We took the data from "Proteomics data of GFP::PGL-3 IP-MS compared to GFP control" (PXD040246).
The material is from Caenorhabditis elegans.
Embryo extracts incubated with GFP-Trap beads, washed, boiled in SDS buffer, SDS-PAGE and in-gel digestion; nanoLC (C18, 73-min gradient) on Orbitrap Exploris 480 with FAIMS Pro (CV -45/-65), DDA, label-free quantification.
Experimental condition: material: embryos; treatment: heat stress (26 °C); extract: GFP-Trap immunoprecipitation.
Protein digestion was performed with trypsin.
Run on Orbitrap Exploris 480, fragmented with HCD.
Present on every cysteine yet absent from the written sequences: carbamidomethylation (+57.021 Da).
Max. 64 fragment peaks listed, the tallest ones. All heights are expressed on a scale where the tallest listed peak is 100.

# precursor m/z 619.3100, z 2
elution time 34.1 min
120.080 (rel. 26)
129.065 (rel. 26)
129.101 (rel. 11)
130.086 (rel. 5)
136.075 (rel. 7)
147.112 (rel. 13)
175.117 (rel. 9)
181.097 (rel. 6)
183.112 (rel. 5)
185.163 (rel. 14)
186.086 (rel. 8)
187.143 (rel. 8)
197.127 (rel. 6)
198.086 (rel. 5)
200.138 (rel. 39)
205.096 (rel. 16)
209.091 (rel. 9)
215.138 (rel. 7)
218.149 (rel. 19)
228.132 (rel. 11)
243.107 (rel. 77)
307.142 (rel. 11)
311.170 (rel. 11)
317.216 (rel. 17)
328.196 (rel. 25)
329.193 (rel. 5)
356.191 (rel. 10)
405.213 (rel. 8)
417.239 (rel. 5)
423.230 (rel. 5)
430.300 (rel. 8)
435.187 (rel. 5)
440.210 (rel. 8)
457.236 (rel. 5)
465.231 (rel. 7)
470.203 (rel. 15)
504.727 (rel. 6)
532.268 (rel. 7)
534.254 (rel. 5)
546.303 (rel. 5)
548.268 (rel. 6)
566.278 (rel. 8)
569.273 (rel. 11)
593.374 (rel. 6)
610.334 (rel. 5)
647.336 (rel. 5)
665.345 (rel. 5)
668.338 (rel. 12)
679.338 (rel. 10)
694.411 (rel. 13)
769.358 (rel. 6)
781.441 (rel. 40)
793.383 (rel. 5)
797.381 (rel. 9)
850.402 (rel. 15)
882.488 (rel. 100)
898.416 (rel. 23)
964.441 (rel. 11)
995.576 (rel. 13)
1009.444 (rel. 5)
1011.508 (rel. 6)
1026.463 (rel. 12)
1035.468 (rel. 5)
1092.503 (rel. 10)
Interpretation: EPLTEVVYCK - probable, 90%
Modified residues: only the fixed ones
Elemental formula: C55H88N12O18S
Precursor error: -0.5 ppm
Explained intensity: 16%
Bonds covered: 8 of 9
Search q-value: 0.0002
Organism: Caenorhabditis elegans
Order not fixed by the main ion series: E1-P2
Peaks accounted for: {"y1-H2O": 129.101, "y1-NH3": 130.086, "imm Y": 136.075, "y1": 147.112, "b2-H2O": 209.091, "y2": 307.142, "y3": 470.203, "y4": 569.273, "y5": 668.338, "y6": 797.381, "y7": 898.416, "y8": 1011.508}